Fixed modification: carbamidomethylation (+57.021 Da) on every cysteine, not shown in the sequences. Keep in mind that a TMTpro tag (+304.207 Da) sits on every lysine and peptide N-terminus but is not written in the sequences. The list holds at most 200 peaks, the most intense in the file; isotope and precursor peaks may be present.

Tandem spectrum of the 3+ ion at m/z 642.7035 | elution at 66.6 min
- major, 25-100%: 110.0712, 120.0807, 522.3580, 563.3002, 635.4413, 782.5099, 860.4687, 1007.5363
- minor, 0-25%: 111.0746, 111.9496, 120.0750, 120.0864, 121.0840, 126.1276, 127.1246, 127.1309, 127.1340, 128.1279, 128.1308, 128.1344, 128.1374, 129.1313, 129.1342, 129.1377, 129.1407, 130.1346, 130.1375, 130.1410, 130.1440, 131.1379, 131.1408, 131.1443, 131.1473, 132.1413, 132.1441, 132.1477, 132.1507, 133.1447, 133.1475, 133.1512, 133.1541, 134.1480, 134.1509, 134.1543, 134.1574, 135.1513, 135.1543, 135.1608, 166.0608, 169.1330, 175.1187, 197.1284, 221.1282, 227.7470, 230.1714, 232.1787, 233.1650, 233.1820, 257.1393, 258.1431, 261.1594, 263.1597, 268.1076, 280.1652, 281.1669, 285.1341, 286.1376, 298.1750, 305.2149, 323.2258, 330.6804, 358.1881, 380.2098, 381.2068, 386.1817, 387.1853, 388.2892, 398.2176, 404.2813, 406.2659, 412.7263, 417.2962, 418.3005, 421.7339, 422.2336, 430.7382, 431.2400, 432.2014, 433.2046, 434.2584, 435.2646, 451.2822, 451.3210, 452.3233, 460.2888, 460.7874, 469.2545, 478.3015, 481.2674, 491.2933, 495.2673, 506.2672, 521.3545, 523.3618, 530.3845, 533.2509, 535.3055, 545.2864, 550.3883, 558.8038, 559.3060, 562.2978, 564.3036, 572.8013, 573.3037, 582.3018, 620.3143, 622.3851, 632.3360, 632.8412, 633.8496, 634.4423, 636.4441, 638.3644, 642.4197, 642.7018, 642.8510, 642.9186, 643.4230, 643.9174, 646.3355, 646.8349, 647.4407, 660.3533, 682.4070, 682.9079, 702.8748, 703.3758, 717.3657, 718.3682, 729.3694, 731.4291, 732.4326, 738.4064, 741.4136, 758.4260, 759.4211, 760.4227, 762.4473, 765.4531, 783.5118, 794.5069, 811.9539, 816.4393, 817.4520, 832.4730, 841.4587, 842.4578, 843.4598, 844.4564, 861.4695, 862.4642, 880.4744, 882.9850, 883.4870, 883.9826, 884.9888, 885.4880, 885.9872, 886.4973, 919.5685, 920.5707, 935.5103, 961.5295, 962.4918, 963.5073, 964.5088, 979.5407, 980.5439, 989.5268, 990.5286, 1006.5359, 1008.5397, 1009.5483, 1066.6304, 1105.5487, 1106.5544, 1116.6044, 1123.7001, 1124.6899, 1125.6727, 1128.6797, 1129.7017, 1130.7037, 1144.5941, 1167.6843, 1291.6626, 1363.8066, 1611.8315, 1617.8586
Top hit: EEPVTFHFLAK - 99%
Modified residues: only the fixed ones | Molecular formula: C79[13C]14H142N16[15N]4O23 | Theoretical neutral mass: 1925.0908 Da | Share of listed intensity explained: 87% | Species: Homo sapiens | Stretches of unproven order: none
Fragment ions: 110.0712 H immonium; 563.3002 b2; 120.0807 F immonium; 522.3580 y2; 635.4413 y3; 1007.5363 b6; 782.5099 y4; 860.4687 b5; 842.4578 b5-H2O; 759.4211 b4; 451.3210 y1; 130.1410 reporter ion; 127.1309 reporter ion; 130.1346 reporter ion; 133.1447 reporter ion; 989.5268 b6-H2O; 128.1279 reporter ion; 129.1313 reporter ion; 129.1407 reporter ion; 127.1246 reporter ion; 134.1480 reporter ion; 128.1344 reporter ion; 131.1408 reporter ion; 285.1341 internal FH; 126.1276 reporter ion; 132.1413 reporter ion; 572.8013 b7 2+; 129.1377 reporter ion; 128.1374 reporter ion; 130.1440 reporter ion; 128.1308 reporter ion; 131.1473 reporter ion; 130.1375 reporter ion; 131.1443 reporter ion; 132.1477 reporter ion; 134.1509 reporter ion; 1008.5397 b6 iso1; 132.1441 reporter ion; 133.1541 reporter ion; 135.1608 reporter ion; 135.1513 reporter ion; 129.1342 reporter ion; 132.1507 reporter ion; 127.1340 reporter ion; 257.1393 internal FH-CO; 133.1475 reporter ion; 131.1379 reporter ion; 134.1543 reporter ion; 133.1512 reporter ion; 135.1543 reporter ion; 434.2584 b1; 979.5407 a6; 134.1574 reporter ion; 843.4598 b5-H2O iso1; 861.4695 b5 iso1; 919.5685 y5; 783.5118 y4 iso1; 646.3355 b8 2+; 636.4441 y3 iso1; 305.2149 intact tag; 564.3036 b2 iso1; 460.2888 y5 2+; 731.4291 a4; 990.5286 b6-H2O iso1; 111.0746 H immonium iso1; 523.3618 y2 iso1; 280.1652 internal PVT-H2O; 660.3533 b3; 760.4227 b4 iso1; 573.3037 b7 2+ iso1; 535.3055 a2; 432.2014 internal FHF; 980.5439 a6 iso1; 832.4730 a5; 452.3233 y1 iso1; 1144.5941 b7; 298.1750 internal PVT; 732.4326 a4 iso1; 286.1376 internal FH iso1; 121.0840 F immonium iso1; 469.2545 internal HFLA; 460.7874 y5 2+ iso1; 646.8349 b8 2+ iso1; 682.4070 y9 2+; 386.1817 internal TFH; 169.1330 internal PV-CO; 702.8748 b9 2+; 920.5707 y5 iso1; 1066.6304 y6; 398.2176 internal HFL; 582.3018 internal PVTFH; 729.3694 internal PVTFHF; 545.2864 b2-H2O; 682.9079 y9 2+ iso1; 642.7018 p 3+; 233.1650 internal FL-CO; 1167.6843 y7; 533.2509 internal TFHF; 258.1431 internal FH-CO iso1; 1116.6044 a7; 406.2659 a1; 433.2046 internal FHF iso1; 741.4136 b4-H2O; 1009.5483 b6 iso2; 1363.8066 y9; 261.1594 internal FL; 703.3758 b9 2+ iso1; 1291.6626 b8; 197.1284 internal PV; 435.2646 b1 iso1; 281.1669 internal PVT-H2O iso1; 844.4564 b5-H2O iso2

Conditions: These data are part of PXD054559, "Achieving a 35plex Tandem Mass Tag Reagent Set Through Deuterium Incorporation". The sample material stems from Homo sapiens. Conditions of this sample: material: cells. Enzyme used for proteolysis: trypsin. The method of fragmentation was HCD.